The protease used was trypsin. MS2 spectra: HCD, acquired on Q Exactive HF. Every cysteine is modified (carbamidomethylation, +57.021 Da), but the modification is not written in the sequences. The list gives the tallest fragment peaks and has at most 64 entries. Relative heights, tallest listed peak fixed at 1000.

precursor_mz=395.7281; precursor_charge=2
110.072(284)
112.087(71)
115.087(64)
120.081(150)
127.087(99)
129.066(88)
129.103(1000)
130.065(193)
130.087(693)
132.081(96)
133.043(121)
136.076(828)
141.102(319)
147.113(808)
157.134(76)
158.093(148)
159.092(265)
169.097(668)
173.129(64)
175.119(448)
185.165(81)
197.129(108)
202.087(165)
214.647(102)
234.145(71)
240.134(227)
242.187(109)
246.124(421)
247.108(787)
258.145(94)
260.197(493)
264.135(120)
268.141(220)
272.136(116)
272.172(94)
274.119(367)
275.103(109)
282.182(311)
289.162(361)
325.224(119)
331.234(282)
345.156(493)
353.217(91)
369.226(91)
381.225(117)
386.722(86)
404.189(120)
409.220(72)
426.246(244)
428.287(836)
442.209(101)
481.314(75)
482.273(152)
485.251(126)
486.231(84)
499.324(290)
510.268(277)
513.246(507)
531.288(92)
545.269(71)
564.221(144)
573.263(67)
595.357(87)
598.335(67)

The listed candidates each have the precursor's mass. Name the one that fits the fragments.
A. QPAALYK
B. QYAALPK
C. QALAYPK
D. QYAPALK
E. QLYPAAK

D

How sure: very high
Peak assignments:
147.113	y1 +K
260.197	y2 +L
331.234	y3 +A
428.287	y4 +P
214.647	y4++
499.324	y5 +A
129.103	y1-H2O
130.087	y1-NH3
242.187	y2-H2O
274.119	b2-H2O
275.103	b2-NH3
345.156	b3-H2O
442.209	b4-H2O
513.246	b5-H2O
264.135	a2
386.722	precursor-H2O++
240.134	internal APA
282.182	internal PAL
353.217	internal APAL
136.076	Imm-Y